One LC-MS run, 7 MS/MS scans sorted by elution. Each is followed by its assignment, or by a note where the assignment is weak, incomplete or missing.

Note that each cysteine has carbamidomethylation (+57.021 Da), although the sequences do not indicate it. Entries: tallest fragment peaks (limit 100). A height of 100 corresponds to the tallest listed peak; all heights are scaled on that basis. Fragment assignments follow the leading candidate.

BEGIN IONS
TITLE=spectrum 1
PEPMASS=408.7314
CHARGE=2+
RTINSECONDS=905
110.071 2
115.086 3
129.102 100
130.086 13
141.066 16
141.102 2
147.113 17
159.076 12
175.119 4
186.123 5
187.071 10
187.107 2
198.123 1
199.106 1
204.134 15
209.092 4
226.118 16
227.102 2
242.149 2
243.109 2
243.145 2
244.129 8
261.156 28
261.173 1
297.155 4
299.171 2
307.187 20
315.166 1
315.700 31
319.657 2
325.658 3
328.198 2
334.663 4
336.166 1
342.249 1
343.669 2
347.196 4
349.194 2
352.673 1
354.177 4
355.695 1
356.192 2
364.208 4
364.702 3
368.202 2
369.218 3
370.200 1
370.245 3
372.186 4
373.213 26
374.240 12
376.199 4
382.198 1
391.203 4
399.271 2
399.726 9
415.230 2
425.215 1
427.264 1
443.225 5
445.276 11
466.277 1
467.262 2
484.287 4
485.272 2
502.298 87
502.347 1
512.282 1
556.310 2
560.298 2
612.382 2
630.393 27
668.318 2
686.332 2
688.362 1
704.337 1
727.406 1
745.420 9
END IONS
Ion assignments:
y1 +K: 147.113
y2 +G: 204.134
y3 +G: 261.156
y4 +L: 374.240
y5 +A: 445.276
y6 +G: 502.298
y7 +K: 630.393
y7++: 315.700
y8 +D: 745.420
y8++: 373.213
b2 +AD: 187.071
b3 +K: 315.166
b4 +G: 372.186
b5 +A: 443.225
b6 +L: 556.310
y1-H2O: 129.102
y1-NH3: 130.086
y2-H2O: 186.123
y2-NH3: 187.107
y3-H2O: 243.145
y3-NH3: 244.129
y6-NH3: 485.272
y7-NH3++: 307.187
y8-H2O: 727.406
y8-H2O++: 364.208
y8-NH3++: 364.702
b3-H2O: 297.155
b4-H2O: 354.177
b5-H2O: 425.215
a2: 159.076
a5: 415.230
parent-H2O++: 399.726
int GAL: 242.149
int GALG: 299.171
int KGAL: 370.245
Sequences that fit: {"ADKGALGGK": "90%"}
Formula: C34H61N11O12
Calculated monoisotopic mass: 815.4501 Da
Backbone bonds with an ion: 8 of 8
Neutral mass: 815.448 Da

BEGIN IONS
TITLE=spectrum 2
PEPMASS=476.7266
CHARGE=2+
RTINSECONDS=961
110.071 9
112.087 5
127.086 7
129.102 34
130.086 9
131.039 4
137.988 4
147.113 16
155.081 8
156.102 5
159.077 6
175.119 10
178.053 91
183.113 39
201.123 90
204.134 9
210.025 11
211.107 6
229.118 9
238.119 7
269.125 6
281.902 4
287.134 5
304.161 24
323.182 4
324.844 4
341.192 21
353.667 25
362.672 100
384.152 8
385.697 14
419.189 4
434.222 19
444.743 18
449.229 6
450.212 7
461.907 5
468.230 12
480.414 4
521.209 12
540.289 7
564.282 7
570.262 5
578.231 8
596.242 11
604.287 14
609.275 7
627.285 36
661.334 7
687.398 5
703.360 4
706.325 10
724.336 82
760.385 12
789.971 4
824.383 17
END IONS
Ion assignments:
y1 +K: 147.113
y2 +G: 204.134
y3 +H: 341.192
y5 +ND: 570.262
y6 +G: 627.285
y7 +P: 724.336
y7++: 362.672
b2 +EV: 229.118
y1-H2O: 129.102
y1-NH3: 130.086
y3-H2O: 323.182
y6-H2O: 609.275
y7-H2O: 706.325
y7-H2O++: 353.667
b2-H2O: 211.107
a2: 201.123
int PG-CO: 127.086
int PG: 155.081
int PGN: 269.125
int PGND: 384.152
int PGNDH: 521.209
int PGNDHG: 578.231
imm H: 110.071
Sequences that fit: {"EVPGNDHGK": "95%"}
Formula: C39H61N13O15
Calculated monoisotopic mass: 951.4410 Da
Backbone bonds with an ion: 6 of 8
Neutral mass: 951.439 Da

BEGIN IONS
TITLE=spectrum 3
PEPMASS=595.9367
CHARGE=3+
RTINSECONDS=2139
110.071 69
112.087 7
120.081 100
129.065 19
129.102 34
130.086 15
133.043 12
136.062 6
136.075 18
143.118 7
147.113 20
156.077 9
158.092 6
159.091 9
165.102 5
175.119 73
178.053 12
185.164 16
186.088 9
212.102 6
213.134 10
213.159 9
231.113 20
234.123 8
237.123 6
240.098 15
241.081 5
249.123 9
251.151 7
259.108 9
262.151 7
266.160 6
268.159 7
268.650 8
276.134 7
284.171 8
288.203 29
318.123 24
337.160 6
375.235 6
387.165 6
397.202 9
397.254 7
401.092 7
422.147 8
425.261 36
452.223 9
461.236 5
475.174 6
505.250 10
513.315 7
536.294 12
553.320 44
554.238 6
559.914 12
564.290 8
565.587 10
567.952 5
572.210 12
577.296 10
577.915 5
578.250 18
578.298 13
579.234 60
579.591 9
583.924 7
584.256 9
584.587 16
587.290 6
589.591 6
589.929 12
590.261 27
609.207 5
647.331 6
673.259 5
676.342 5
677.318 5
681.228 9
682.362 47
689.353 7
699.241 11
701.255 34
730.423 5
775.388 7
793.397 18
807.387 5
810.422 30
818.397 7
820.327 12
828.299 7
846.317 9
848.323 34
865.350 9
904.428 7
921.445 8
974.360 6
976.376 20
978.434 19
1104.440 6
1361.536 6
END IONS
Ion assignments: -
Sequences that fit: no reliable match
Neutral mass: 1784.788 Da

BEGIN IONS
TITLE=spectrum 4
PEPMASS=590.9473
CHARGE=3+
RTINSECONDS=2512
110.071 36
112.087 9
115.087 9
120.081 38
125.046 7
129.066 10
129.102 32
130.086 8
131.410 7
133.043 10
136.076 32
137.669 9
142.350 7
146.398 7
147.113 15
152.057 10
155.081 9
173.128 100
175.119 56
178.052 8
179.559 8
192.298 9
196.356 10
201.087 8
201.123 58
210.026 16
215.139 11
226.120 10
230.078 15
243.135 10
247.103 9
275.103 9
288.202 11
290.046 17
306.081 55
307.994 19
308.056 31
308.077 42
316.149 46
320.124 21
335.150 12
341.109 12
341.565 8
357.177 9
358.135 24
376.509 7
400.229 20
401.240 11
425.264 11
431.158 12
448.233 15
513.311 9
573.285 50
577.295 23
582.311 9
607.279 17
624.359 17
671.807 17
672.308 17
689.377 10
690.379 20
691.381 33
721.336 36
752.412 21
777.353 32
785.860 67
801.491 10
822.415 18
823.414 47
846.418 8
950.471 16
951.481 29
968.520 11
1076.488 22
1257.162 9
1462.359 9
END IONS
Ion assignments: -
Sequences that fit: no peptide assigned
Neutral mass: 1769.820 Da

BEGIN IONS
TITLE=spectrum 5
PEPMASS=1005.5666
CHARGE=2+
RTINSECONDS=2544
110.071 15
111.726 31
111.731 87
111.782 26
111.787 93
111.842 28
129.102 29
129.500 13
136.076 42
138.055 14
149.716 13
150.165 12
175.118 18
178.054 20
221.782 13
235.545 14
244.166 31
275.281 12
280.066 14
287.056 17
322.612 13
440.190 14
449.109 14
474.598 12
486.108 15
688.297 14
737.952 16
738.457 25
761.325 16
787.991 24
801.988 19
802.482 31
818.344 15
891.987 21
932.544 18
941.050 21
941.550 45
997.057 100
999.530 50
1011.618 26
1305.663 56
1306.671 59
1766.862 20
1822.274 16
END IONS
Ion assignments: -
Sequences that fit: none found
Neutral mass: 2009.119 Da

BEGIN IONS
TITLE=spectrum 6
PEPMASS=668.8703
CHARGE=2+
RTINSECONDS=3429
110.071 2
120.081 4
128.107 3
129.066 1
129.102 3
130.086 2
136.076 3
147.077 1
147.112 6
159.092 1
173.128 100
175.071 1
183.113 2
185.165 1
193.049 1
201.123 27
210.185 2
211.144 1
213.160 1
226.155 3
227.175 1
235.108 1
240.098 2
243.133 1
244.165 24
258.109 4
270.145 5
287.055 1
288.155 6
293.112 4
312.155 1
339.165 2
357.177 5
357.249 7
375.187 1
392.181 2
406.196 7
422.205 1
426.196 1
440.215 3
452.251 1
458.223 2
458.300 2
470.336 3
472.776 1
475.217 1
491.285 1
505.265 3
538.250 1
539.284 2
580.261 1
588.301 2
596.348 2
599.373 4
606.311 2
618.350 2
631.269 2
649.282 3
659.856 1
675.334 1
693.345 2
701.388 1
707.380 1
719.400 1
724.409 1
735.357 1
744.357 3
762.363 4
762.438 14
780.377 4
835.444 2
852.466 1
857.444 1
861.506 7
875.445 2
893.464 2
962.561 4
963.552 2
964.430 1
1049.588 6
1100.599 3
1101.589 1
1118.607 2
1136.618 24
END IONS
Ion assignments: -
Sequences that fit: unassigned
Neutral mass: 1335.726 Da

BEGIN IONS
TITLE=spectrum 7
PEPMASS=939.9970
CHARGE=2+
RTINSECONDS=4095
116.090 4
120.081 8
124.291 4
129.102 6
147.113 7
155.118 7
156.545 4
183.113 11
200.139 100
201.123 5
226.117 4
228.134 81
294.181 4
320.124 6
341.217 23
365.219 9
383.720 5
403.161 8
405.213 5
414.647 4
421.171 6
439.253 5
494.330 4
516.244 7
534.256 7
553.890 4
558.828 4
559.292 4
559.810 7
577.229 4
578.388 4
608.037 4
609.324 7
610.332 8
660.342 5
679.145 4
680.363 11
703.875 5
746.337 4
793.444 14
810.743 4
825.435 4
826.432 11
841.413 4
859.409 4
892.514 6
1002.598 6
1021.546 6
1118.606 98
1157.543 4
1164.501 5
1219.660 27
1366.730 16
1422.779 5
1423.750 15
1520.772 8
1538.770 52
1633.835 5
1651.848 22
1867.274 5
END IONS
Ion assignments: -
Sequences that fit: none found
Neutral mass: 1877.979 Da

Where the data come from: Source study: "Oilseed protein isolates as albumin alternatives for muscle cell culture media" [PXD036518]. The study tests bulk oilseed protein isolates from rapeseed, cottonseed and soybean as cheap replacements for recombinant albumin in serum-free media for bovine muscle stem cells. The isolates were characterized by shotgun proteomics to relate their protein composition to their function in culture. The sample: organism: Brassica napus; material: rapeseed protein isolate; extract: alkaline extraction, acid precipitation, soluble at pH 7.2, ultrafiltration 3 kDa. Protease for the digest: trypsin. Measured on Orbitrap Exploris 480 (HCD).